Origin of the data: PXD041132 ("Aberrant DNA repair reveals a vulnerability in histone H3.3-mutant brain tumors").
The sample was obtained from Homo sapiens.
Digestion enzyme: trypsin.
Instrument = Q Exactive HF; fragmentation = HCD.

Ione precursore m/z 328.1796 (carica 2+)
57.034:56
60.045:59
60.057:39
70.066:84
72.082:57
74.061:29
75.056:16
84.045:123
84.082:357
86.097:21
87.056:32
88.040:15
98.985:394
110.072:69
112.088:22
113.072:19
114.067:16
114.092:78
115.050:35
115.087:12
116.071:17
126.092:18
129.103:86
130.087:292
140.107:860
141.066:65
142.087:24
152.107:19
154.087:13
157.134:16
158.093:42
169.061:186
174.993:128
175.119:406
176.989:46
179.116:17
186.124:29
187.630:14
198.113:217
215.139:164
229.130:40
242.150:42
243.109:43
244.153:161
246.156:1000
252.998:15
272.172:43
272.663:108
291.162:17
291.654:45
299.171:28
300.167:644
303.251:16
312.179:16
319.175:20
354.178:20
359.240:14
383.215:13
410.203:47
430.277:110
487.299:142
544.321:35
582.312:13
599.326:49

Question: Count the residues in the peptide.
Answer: 7 amino acid residues.

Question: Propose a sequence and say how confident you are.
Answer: [Gln->pyro-Glu]-QGGIAAR [0.95]

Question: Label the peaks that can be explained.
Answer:
y1: 175.119
y2: 246.156
y4: 430.277
y5: 487.299
y5 2+: 244.153
y6: 544.321
y6 2+: 272.663
b2: 169.061
b5: 410.203
y1-NH3: 158.093
y2-NH3: 229.130
y3-NH3: 300.167
a1: 84.045
a2: 141.066
parent-H2O 2+: 319.175
internal GG-CO: 87.056
internal GG: 115.050
internal GIA: 242.150
internal GGIA: 299.171
immonium L/I: 86.097
immonium R-NH3: 112.088